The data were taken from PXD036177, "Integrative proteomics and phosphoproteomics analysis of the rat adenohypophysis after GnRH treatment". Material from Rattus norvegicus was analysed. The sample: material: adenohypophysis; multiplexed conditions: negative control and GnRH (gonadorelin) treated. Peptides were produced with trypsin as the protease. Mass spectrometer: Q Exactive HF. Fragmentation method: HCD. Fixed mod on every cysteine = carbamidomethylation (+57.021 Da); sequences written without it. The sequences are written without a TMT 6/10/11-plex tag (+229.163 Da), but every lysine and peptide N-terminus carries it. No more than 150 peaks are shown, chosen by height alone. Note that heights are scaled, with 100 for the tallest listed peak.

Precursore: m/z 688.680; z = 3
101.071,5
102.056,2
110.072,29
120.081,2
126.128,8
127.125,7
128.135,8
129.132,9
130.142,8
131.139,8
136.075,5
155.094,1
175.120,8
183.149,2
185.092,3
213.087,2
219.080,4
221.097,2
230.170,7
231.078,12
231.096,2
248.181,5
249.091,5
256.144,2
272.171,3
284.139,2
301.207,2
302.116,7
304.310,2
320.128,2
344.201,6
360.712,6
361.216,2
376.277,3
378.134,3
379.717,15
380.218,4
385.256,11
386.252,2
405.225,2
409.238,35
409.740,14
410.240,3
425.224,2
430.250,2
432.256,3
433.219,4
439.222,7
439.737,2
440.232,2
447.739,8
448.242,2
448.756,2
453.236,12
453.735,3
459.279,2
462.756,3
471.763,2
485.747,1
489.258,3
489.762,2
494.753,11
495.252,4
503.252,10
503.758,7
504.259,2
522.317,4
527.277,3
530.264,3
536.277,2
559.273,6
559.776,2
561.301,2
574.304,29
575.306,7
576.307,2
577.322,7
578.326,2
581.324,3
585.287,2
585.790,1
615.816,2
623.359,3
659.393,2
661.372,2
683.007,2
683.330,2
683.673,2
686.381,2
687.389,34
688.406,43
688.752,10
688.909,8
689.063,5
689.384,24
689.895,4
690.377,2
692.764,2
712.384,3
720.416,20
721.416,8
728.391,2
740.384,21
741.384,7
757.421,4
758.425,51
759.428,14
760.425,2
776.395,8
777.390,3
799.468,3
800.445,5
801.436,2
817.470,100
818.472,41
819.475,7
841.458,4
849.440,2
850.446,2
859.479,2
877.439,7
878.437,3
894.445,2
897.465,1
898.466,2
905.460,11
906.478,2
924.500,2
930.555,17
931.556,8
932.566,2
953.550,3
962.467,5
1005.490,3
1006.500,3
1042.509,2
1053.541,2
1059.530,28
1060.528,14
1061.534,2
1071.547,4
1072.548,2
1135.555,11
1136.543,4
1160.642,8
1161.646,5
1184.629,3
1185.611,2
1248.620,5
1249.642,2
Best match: AEFYHQPWSQEAVSR (prob. 99%)
Modified residues: only the fixed ones | Elemental formula: C91[13C]4H135N24[15N]O27 | Calculated mass: 2063.0064 Da | Backbone bonds with an ion: 11 of 14 | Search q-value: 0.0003 | From protein: SWI/SNF related, matrix associated, actin dependent regulator of chromatin, subfamily d, member 3 (Smarcd3, A0A8I5ZQQ2) | Observed mass: 2063.018 Da | Residues whose order the peaks leave open: S9-Q10, A12-S14
Identified fragments: {"110.07": "H immonium", "1059.53": "y9", "740.38": "b4", "1060.53": "y9 13C", "503.25": "b6 2+", "129.13": "reporter ion", "131.14": "reporter ion", "776.40": "y7", "128.14": "reporter ion", "126.13": "reporter ion", "130.14": "reporter ion", "175.12": "y1", "230.17": "whole tag", "127.13": "reporter ion", "577.32": "b3", "503.76": "b6 2+ 13C", "741.38": "b4 13C", "439.22": "b5 2+", "877.44": "b5", "962.47": "y8", "136.08": "Y immonium", "101.07": "Q immonium", "1006.50": "b6 13C", "530.26": "y9 2+", "1005.49": "b6", "712.38": "a4", "432.26": "y4", "878.44": "b5 13C", "561.30": "y5", "102.06": "E immonium", "1061.53": "y9 13C2", "301.21": "b1", "430.25": "b2", "849.44": "a5", "683.01": "precursor-NH3 3+", "120.08": "F immonium", "1042.51": "y9-NH3", "504.26": "b6 2+ 13C2", "585.29": "y10-H2O 2+", "578.33": "b3 13C", "850.45": "a5 13C", "585.79": "y10-H2O 2+ 13C"}
Probable co-eluting peptide: AASDIAM(ox)TELPPTHPIR/3 at m/z 689.04, with y3 385.26, b3 459.28, y4 522.32, b4 574.30, y5 623.36, b5 687.39, y6 720.42, b6 758.43, y7 817.47, b7 905.46, y8 930.56, b9 1135.56, y10 1160.64